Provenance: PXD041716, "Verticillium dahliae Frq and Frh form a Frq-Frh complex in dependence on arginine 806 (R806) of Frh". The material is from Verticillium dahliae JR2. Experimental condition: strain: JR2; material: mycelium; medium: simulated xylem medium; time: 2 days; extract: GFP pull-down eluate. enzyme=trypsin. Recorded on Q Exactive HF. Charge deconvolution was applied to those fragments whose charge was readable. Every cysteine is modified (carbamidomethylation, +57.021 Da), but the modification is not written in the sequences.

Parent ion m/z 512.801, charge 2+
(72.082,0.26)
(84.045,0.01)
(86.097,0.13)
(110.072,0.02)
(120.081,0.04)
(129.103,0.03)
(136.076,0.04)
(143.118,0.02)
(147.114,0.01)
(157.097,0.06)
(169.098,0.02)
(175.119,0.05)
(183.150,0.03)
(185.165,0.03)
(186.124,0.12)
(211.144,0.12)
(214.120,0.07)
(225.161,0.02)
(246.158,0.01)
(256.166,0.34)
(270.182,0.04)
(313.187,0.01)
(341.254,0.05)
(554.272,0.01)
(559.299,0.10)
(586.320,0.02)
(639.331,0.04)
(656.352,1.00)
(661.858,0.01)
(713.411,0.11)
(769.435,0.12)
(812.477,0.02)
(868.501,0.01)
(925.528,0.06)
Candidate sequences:
1. VGVLPPTWR, 0.99
PTMs: none
Calculated mass: 1023.5866 Da
Bonds covered: 6 of 8
Protein: Small ribosomal subunit protein uS15 N-terminal domain-containing protein (BJF96_g7501, A0A2J8EFI2)
Position in protein: 132-140
Protein's organism: Verticillium dahliae
Residues the ladder does not order: P6-W8
Identified fragments:
(72.082,0.26) immonium V
(84.045,0.01) ?
(86.097,0.13) immonium L/I
(110.072,0.02) ?
(120.081,0.04) ?
(129.103,0.03) a2
(136.076,0.04) ?
(143.118,0.02) ?
(147.114,0.01) ?
(157.097,0.06) b2
(169.098,0.02) ?
(175.119,0.05) y1
(183.150,0.03) int(LP-CO)
(185.165,0.03) ?
(186.124,0.12) ?
(211.144,0.12) int(LP)
(214.120,0.07) ?
(225.161,0.02) ?
(246.158,0.01) ?
(256.166,0.34) b3
(270.182,0.04) int(GVL)
(313.187,0.01) ?
(341.254,0.05) ?
(554.272,0.01) ?
(559.299,0.10) y4
(586.320,0.02) ?
(639.331,0.04) y5-NH3
(656.352,1.00) y5
(661.858,0.01) ?
(713.411,0.11) ?
(769.435,0.12) y6
(812.477,0.02) ?
(868.501,0.01) y7
(925.528,0.06) y8